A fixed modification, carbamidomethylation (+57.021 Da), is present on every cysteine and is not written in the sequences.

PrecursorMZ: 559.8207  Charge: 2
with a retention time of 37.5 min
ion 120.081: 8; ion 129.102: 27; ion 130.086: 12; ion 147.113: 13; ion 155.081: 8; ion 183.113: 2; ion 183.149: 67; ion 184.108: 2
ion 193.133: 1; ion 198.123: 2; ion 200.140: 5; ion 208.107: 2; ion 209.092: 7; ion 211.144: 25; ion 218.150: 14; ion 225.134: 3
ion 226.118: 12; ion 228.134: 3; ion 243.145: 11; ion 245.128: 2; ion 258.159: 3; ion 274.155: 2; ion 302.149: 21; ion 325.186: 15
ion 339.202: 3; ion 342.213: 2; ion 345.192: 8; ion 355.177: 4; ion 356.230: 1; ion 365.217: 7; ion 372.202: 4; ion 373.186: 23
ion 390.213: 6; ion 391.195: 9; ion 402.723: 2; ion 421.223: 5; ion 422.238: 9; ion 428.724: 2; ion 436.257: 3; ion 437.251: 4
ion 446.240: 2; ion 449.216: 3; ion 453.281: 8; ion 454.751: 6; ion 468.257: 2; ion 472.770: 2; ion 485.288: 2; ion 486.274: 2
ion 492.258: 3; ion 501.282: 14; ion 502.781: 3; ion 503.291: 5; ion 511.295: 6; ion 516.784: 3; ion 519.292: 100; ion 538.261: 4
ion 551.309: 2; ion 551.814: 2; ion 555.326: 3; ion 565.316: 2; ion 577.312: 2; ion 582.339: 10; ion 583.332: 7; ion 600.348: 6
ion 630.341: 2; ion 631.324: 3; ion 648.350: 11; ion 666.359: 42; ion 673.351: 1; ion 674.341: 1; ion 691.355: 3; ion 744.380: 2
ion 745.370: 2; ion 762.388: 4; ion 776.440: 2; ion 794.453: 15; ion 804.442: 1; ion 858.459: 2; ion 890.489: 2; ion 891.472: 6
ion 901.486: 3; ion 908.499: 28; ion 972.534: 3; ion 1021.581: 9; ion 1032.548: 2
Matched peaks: y1 +K 147.11, y2 +A 218.15, y3 +F 365.22, y4 +G 422.24, y5 +P 519.29, y6 +F 666.36, y7 +K 794.45, y8 +N 908.50, y8++ 454.75, y9 +L 1021.58, y9++ 511.30, b2 +PL 211.14, b3 +N 325.19, b4 +K 453.28, b5 +F 600.35, b8 +PGF 901.49, b9 +A 972.53, y1-H2O 129.10, y1-NH3 130.09, y2-H2O 200.14, y8-NH3 891.47, y8-NH3++ 446.24, y9-NH3++ 502.78, b2-H2O 193.13, b4-NH3 436.26, b5-H2O 582.34, a2 183.15, precursor-NH3++ 551.31, int PG 155.08, int LN 228.13, int NK 243.15, int FP 245.13, int FPG 302.15, int LNK 356.23, int PGFA 373.19, int NKF 390.21, int FPGF 449.22, immonium F 120.08, precursor-NH3++ iso1 551.81
Best hit: PLNKFPGFAK
Assignment confidence: 0.99
Could also be: none
Modified residues: none | Chemical formula: C55H83N13O12 | Theoretical neutral mass: 1117.6284 Da | Mass error: -1.4 ppm | Bonds covered: 9 of 9 | Neutral mass: 1117.627 Da

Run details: The biological material was derived from Homo sapiens. Fragmented using HCD.